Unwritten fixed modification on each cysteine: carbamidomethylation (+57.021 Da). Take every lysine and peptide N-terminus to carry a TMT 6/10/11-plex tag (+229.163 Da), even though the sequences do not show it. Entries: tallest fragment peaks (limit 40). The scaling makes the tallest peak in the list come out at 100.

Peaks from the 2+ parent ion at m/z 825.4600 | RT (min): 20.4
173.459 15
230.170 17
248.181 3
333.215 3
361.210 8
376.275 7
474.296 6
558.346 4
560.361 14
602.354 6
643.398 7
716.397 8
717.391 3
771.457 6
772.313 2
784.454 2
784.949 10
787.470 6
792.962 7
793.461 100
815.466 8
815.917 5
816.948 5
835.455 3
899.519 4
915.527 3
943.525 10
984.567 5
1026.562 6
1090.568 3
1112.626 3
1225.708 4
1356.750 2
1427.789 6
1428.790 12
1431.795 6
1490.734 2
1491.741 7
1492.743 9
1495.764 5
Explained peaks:
mz,ion
376.28,y1 +K
560.36,y3 +PS
835.46,y5 +QM[Oxidation]
361.21,b1 +M
474.30,b2 +L
602.35,b3 +Q
716.40,b4 +N
815.47,b5 +V
943.53,b6 +Q
1090.57,b7 +M[Oxidation]
643.40,y4-64
771.46,y5-64
984.57,y7-64
1112.63,y8-64
1225.71,y9-64
1026.56,b7-64
333.22,a1
787.47,a5
915.53,a6
793.46,precursor-64^2+
816.95,precursor-17^2+
230.17,whole tag
Peptide: MLQNVQM[Oxidation]PSK, probability 99%
Formula: C65[13C]8H126N16[15N]2O20S2
Calculated mass: 1648.9046 Da
Precursor mass error: +0.5 ppm
Explained intensity: 70%
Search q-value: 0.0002
Taxon: Homo sapiens
Residues whose order the peaks leave open: P8-S9

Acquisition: The biological source of the sample is Homo sapiens. Sample conditions: material: sperm from semen; clinical group: normal. Cleaved with trypsin. Tandem mass spectra were obtained on Orbitrap Fusion by means of HCD fragmentation.